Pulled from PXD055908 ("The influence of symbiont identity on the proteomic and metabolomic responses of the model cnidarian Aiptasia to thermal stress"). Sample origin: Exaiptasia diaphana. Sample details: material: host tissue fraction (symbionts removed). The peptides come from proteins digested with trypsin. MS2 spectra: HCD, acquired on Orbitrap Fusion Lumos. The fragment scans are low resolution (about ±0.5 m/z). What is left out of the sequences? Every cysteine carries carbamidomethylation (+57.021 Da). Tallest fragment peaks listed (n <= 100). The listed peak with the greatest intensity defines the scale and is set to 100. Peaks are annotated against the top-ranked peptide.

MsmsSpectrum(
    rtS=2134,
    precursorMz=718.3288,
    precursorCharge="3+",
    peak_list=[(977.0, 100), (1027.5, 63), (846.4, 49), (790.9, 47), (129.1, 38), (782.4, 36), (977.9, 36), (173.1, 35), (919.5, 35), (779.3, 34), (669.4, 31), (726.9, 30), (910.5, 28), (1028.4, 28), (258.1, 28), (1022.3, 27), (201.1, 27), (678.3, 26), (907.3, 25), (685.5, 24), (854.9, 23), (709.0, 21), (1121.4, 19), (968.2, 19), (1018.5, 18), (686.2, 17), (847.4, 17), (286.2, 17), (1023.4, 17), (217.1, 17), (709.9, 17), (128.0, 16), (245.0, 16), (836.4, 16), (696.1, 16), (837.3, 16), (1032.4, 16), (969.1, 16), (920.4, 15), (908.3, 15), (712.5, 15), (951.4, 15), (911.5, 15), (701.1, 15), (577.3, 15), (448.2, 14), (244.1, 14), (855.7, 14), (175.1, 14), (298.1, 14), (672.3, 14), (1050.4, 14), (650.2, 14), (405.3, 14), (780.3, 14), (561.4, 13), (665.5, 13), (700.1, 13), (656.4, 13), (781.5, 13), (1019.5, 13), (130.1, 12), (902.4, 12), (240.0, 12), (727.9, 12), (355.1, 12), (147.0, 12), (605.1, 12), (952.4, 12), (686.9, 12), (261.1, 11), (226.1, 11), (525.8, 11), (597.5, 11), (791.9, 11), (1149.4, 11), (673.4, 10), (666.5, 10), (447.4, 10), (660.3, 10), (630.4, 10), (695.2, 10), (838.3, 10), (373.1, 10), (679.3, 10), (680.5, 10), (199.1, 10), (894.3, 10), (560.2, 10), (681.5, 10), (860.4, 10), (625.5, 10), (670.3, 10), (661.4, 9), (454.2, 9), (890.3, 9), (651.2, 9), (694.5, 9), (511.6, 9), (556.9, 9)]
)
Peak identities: 175.1 [y1]; 448.2 [y3]; 577.3 [y4]; 678.3 [y5]; 779.3 [y6]; 907.3 [y7]; 1022.3 [y8]; 1121.4 [y9]; 561.4 [y9 2+]; 669.4 [y11 2+]; 726.9 [y12 2+]; 790.9 [y13 2+]; 854.9 [y14 2+]; 919.5 [y15 2+]; 977.0 [y16 2+]; 1027.5 [y17 2+]; 201.1 [b2]; 701.1 [b6]; 1032.4 [b9]; 173.1 [a2]; 712.5 [prec-H2O 3+]; 679.3 [y5 M+1]; 780.3 [y6 M+1]; 908.3 [y7 M+1]; 1023.4 [y8 M+1]
Best hit: VTDEQQDSEVDKTTELCR [very strong]
Modifications: only the fixed ones
Formula: C85H141N25O38S
Bonds covered: 15 of 17
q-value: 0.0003
Protein match: HP domain-containing protein (A0A913X6B7)
Protein's organism: Exaiptasia diaphana
Stretches of unproven order: S8-E9, L16-C17